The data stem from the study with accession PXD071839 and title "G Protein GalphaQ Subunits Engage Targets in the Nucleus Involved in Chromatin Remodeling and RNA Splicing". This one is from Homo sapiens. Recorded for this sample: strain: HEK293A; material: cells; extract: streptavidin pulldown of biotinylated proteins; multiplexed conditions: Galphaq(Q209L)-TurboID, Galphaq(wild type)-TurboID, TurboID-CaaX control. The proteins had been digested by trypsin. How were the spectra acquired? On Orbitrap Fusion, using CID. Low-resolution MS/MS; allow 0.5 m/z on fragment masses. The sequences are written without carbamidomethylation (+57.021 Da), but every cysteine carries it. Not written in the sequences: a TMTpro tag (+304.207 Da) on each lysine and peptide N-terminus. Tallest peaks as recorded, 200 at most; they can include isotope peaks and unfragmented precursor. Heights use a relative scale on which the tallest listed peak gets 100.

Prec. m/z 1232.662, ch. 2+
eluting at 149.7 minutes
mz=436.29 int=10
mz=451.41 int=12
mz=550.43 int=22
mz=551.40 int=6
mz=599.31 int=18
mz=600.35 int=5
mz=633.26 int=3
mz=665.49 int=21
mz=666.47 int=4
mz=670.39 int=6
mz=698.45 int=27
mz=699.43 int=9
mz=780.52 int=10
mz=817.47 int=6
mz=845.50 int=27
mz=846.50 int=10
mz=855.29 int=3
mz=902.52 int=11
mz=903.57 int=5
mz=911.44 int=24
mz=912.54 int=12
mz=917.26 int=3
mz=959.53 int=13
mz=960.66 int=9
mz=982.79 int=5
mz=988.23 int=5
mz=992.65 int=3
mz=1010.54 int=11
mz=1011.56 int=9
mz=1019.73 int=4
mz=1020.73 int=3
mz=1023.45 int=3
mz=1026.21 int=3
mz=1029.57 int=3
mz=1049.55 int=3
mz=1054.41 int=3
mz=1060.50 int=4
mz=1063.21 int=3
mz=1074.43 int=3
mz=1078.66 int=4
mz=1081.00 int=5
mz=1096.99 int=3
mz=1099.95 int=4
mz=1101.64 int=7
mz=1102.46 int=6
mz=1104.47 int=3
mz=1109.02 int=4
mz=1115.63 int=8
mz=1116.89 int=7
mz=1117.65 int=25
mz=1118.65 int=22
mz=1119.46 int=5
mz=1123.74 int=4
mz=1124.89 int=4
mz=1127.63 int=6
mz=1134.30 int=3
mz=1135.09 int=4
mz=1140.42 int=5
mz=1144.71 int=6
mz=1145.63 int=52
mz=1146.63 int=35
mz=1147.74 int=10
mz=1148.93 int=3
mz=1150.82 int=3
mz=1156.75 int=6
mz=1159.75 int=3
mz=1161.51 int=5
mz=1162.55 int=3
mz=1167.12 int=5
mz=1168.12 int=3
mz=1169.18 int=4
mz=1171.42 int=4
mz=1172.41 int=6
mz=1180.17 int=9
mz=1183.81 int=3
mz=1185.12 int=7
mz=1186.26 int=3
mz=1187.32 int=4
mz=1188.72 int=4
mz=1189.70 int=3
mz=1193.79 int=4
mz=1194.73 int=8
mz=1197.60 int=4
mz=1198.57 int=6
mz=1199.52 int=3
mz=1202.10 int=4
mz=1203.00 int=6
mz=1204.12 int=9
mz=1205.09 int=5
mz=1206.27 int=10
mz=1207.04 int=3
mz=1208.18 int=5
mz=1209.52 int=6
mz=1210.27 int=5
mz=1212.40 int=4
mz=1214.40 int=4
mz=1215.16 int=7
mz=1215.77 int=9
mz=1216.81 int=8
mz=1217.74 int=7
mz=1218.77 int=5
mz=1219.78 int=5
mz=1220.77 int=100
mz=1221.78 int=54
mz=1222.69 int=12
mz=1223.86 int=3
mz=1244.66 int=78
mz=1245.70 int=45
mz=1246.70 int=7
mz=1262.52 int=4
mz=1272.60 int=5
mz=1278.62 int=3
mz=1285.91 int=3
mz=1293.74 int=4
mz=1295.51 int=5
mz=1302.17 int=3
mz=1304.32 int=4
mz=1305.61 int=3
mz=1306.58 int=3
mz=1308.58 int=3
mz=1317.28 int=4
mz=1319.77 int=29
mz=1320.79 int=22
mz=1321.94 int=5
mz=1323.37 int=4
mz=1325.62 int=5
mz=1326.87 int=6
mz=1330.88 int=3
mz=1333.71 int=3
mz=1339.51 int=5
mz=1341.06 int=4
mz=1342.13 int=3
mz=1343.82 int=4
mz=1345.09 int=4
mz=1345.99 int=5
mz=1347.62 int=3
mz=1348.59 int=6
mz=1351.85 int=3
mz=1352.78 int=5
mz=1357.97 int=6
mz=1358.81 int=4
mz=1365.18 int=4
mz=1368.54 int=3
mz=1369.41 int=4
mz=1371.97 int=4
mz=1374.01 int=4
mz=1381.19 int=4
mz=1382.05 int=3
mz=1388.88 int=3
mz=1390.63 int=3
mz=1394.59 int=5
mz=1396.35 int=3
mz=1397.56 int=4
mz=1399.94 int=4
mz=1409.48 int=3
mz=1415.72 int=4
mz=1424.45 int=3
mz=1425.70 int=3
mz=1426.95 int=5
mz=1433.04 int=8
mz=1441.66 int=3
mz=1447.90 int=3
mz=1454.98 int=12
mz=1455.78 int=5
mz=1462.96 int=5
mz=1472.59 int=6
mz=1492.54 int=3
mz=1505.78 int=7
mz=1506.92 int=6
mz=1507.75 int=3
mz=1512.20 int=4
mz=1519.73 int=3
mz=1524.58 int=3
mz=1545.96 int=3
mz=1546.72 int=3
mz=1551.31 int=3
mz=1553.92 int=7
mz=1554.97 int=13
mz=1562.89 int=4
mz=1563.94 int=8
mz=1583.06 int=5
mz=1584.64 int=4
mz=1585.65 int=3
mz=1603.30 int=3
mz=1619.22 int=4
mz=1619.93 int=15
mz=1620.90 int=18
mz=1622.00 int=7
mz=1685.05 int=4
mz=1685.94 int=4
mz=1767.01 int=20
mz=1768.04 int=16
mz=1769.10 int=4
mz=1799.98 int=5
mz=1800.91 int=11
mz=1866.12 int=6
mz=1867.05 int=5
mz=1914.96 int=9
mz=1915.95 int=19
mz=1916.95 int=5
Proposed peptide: MYVFGGWVPLVMDDVK
Probability: 0.99
Modifications: only the fixed ones
Formula: C104[13C]14H180N20[15N]4O28S2
Calculated mass: 2463.3191 Da
Explained intensity: 53%
Protein: Host cell factor 1 (HCFC1, P51610)
Location: 267-282
Taxon: Homo sapiens
Measured neutral mass: 2463.309 Da
Stretches of unproven order: none
What each peak is:
m/z 451.41: y1
m/z 550.43: y2
m/z 665.49: y3
m/z 780.52: y4
m/z 911.44: y5
m/z 1010.54: y6
m/z 1123.74: y7
m/z 1220.77: y8
m/z 1319.77: y9
m/z 1562.89: y11
m/z 1619.93: y12
m/z 1767.01: y13
m/z 1866.12: y14
m/z 436.29: b1
m/z 599.31: b2
m/z 698.45: b3
m/z 845.50: b4
m/z 902.52: b5
m/z 959.53: b6
m/z 1145.63: b7
m/z 1244.66: b8
m/z 1553.92: b11
m/z 1799.98: b13
m/z 1914.96: b14
m/z 1127.63: b7-H2O
m/z 670.39: a3
m/z 817.47: a4
m/z 1117.65: a7
m/z 551.40: y2 M+1
m/z 600.35: b2 M+1
m/z 666.47: y3 M+1
m/z 699.43: b3 M+1
m/z 846.50: b4 M+1
m/z 903.57: b5 M+1
m/z 912.54: y5 M+1
m/z 960.66: b6 M+1
m/z 1011.56: y6 M+1
m/z 1146.63: b7 M+1
m/z 1221.78: y8 M+1
m/z 1245.70: b8 M+1
m/z 1320.79: y9 M+1
m/z 1620.90: y12 M+1
m/z 1768.04: y13 M+1
m/z 1867.05: y14 M+1